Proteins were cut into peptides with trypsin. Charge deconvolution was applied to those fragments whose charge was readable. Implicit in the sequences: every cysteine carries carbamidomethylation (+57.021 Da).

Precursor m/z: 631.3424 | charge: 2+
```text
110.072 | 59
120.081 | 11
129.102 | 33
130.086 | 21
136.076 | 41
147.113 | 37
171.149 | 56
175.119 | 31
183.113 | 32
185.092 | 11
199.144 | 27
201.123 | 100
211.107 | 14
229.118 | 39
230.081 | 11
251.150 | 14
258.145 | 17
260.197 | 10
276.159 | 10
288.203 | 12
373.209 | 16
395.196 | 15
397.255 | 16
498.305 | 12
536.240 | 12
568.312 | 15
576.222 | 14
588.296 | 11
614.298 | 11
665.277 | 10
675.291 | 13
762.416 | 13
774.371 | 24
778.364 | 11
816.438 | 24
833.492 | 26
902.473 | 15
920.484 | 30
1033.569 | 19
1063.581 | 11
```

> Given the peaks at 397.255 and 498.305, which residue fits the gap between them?
Gap of 101.050 observed, consistent with residue mass 101.048 for threonine (T).

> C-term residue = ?
Lysine, K.

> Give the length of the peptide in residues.
Number of residues: 11.

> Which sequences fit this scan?
1) EVLGTTYTHIK (confidence 0.99)

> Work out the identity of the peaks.
110.072 [immonium H]; 129.102 [y1-H2O]; 130.086 [y1-NH3]; 136.076 [immonium Y]; 147.113 [y1]; 201.123 [a2]; 211.107 [b2-H2O]; 229.118 [b2]; 251.150 [internal HI]; 260.197 [y2]; 373.209 [internal LGTT]; 397.255 [y3]; 498.305 [y4]; 762.416 [y6]; 902.473 [y8-H2O]; 920.484 [y8]; 1033.569 [y9]

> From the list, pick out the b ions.
b2.